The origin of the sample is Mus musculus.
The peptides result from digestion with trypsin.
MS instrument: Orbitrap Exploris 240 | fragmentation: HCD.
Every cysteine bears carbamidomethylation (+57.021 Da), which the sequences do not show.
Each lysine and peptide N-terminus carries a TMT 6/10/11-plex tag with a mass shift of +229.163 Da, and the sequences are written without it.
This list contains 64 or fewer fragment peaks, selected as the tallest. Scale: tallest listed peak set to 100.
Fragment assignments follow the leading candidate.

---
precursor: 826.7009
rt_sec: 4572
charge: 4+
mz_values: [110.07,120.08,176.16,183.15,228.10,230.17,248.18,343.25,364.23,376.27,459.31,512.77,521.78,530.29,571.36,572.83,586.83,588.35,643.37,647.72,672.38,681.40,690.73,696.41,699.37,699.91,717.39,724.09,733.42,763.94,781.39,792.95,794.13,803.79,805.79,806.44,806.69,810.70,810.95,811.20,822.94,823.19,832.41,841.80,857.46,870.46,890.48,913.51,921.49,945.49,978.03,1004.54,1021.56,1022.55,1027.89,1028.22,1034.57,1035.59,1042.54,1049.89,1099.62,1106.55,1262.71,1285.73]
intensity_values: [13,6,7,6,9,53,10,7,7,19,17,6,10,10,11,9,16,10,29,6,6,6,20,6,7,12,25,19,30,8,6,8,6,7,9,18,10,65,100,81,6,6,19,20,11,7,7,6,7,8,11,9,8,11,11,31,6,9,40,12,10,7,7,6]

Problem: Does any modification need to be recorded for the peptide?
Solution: Yes, report oxidation on M21.

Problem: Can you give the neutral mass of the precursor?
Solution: Neutral mass = 4 × (m/z − 1.00728) = 3302.774 Da.

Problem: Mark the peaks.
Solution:
230.17 → cleaved tag
343.25 → b1
364.23 → b4++
376.27 → y1
459.31 → y2-CH4SO
521.78 → b7-NH3++
530.29 → b7++
571.36 → b3
586.83 → b8++
588.35 → y3-CH4SO
643.37 → b9++
647.72 → b13+++
672.38 → internal QGKE
690.73 → b14+++
699.91 → b10++
717.39 → y4-CH4SO
733.42 → b15+++
763.94 → b11++
781.39 → y4
806.44 → y17+++
810.70 → parent-CH4SO++++
810.95 → parent-CH4SO++++ isotope
811.20 → parent-CH4SO++++ 2nd isotope
832.41 → y5-CH4SO
841.80 → b18+++
870.46 → b5-NH3
945.49 → y6-CH4SO
1035.59 → b14++
1042.54 → b7-NH3
1099.62 → b15++
1106.55 → y7
1285.73 → b9

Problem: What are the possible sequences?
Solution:
  ILDRCATILLQGKEQPLDEEM(ox)K	very strong, 99%

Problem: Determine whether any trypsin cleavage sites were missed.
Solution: Number missed: 2, directly after R4 and K13.